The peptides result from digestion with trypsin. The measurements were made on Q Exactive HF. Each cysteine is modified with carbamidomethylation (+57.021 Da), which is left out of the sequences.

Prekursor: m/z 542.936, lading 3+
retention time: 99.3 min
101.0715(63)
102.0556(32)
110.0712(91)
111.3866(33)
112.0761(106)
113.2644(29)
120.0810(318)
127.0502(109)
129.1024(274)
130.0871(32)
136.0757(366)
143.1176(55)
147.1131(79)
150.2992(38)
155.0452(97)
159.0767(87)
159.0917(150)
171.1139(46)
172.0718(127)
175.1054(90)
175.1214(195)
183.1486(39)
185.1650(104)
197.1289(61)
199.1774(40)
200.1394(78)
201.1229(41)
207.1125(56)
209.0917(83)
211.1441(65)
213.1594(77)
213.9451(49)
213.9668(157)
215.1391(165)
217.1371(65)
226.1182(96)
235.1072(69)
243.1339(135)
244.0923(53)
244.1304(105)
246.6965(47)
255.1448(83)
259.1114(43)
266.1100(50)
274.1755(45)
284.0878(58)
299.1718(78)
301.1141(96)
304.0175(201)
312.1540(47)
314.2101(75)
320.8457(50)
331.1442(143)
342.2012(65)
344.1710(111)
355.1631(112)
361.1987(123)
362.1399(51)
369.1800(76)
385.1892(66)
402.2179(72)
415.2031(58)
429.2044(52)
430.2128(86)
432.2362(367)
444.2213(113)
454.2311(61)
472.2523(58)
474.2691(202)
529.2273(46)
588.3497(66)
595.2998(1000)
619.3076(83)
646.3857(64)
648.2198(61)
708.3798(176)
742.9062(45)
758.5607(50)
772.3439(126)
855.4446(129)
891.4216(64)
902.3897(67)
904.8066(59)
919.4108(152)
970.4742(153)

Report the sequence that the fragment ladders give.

The precursor, m/z 542.936 with charge state 3+, has neutral mass 1625.786 Da.

y ions, from the C-terminus, starting at water plus a proton (19.018):
y1 175.1214: +156.1036 = R
y2 361.1987: +186.0773 = W
y3 432.2362: +71.0375 = A
y4 595.2998: +163.0636 = Y
y5 708.3798: +113.0800 = L/I
y6 855.4446: +147.0648 = F
y7 970.4742: +115.0296 = D
Remaining mass between the last y ion and MH+: 656.32 = an unassigned stretch

b ladder, starting at 1.007 for a proton, read from the N-terminus:
b2 172.0718: +171.0645 = tentatively G + N, order unknown
b3 301.1141: +129.0423 = E
b5 529.2273: +228.1132 = tentatively D + L/I, or E + V, or M + P, order unknown
b7 772.3439: +243.1166 = tentatively D + K, or G + W, or R + S, order unknown
b8 919.4108: +147.0669 = F

The complement of y 970.4742 lies 128.10 from b 529.2273: K

Sequence with mass gaps: {171.0645}E{228.1132}KDFLYAWR. Leu and Ile weigh the same, so both are written L.

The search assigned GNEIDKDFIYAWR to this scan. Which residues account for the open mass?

GN accounts for the 171.0645 gap (calc. 171.064).
ID accounts for the 228.1132 gap (calc. 228.111).
The peptide's calculated mass is 1625.784 Da.

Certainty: 99%
Ions assigned:
- y1 +R, 175.1214
- y2 +W, 361.1987
- y3 +A, 432.2362
- y4 +Y, 595.2998
- y5 +I, 708.3798
- y6 +F, 855.4446
- y7 +D, 970.4742
- b2 +GN, 172.0718
- b3 +E, 301.1141
- b5 +ID, 529.2273
- b7 +KD, 772.3439
- b8 +F, 919.4108
- y2-NH3, 344.1710
- y3-NH3, 415.2031
- b2-NH3, 155.0452
- b3-NH3, 284.0878
- b8-NH3, 902.3897
- a8, 891.4216
- internal YA-CO, 207.1125
- internal EI-CO, 215.1391
- internal YA, 235.1072
- internal EI, 243.1339
- internal NE, 244.0923
- internal DK, 244.1304
- imm E, 102.0556
- imm F, 120.0810
- imm Y, 136.0757
- imm W, 159.0917